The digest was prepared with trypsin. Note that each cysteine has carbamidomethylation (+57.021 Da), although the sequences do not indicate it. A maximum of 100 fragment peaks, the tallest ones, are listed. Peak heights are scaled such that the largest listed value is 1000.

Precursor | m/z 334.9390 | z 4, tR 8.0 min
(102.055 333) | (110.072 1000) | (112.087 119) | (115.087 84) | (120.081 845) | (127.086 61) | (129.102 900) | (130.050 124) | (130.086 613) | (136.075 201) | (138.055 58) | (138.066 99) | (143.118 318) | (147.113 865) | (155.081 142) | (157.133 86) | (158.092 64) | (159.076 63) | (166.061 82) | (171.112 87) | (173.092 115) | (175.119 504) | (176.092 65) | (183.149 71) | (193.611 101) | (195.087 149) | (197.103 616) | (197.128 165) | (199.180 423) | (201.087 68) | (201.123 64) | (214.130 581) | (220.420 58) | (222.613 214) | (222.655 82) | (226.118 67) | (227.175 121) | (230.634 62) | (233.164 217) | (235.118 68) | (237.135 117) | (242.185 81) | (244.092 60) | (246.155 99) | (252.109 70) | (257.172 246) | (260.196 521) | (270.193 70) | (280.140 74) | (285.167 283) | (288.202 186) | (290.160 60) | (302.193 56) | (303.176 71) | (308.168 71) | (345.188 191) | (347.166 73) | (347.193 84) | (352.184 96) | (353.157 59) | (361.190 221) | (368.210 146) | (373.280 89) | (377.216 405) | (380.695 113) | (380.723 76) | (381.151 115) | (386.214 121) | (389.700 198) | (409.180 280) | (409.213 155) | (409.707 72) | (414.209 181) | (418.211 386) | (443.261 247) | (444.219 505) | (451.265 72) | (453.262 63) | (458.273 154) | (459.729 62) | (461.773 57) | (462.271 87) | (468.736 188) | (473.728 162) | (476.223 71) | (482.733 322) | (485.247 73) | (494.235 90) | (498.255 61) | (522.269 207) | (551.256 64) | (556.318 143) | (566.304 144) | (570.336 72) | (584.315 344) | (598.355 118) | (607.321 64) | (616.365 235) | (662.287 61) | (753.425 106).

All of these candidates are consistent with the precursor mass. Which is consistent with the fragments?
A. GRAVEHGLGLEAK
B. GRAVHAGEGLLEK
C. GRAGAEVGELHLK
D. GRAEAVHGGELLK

D - GRAEAVHGGELLK. Compare the matched b and y ions: 4 for A, 5 for B, 5 for C and 16 for D.

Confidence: 99%
Peak annotations:
imm E 102.055
imm H 110.072
imm R-NH3 112.087
y1-H2O 129.102
y1-NH3 130.086
AV-CO internal 143.118
y1 147.113
AV internal 171.112
AE-CO internal 173.092
HG internal 195.087
b2-NH3 197.103
LL-CO internal 199.180
AE internal 201.087
b2 214.130
LL internal 227.175
VH internal 237.135
y2-H2O 242.185
GGE internal 244.092
HGG internal 252.109
a3 257.172
y2 260.196
b3 285.167
b7-H2O++ 352.184
b7++ 361.190
y7-H2O++ 368.210
y3 373.280
y7++ 377.216
b8-H2O++ 380.695
HGGE internal 381.151
a4 386.214
b8++ 389.700
b4 414.209
b9++ 418.211
y9-H2O++ 453.262
y9++ 462.271
b10-H2O++ 473.728
b10++ 482.733
b5 485.247
a6 556.318
b6-H2O 566.304
b6 584.315
y6-H2O 598.355
y6 616.365
y7 753.425